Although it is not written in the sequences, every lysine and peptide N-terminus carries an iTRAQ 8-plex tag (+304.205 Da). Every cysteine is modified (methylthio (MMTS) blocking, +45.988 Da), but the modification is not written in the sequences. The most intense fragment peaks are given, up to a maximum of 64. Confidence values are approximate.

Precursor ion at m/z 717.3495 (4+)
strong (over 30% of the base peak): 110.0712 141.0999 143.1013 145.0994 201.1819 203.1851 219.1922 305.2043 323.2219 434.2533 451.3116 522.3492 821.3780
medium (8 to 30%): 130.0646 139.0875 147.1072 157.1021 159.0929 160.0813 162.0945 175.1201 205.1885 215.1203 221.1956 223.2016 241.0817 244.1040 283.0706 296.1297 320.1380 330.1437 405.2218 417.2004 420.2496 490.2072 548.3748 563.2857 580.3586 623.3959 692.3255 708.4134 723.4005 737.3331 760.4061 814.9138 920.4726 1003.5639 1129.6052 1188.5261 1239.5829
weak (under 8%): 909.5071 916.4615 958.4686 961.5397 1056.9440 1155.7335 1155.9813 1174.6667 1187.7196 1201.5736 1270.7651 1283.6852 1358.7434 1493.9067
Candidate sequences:
- EEEEVGFDWSDRNTNMTAK	good, 90%
Mods: only the fixed ones
Theoretical neutral mass: 2865.3701 Da
Bond coverage: 9 of 18
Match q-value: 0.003
Protein: Plectin (PLEC, Q15149)
Location: 773-791
Species: Homo sapiens
Neutral mass: 2865.369 Da
Peak assignments: 159.0929 [Imm-W], 434.2533 [b1], 451.3116 [y1], 522.3492 [y2], 563.2857 [b2], 623.3959 [y3], 692.3255 [b3], 821.3780 [b4], 1056.9440 [b15++], 1239.5829 [b8]

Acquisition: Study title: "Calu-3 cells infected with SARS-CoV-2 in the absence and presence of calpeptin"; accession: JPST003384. Species sampled: Homo sapiens. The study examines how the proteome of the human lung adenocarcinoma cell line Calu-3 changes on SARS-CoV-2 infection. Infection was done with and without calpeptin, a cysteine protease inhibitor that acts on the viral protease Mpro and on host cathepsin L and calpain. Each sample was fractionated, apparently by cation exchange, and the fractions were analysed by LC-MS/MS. Experimental condition: strain: Calu-3; material: cells. Digestion protease: trypsin. Measured on TripleTOF 5600.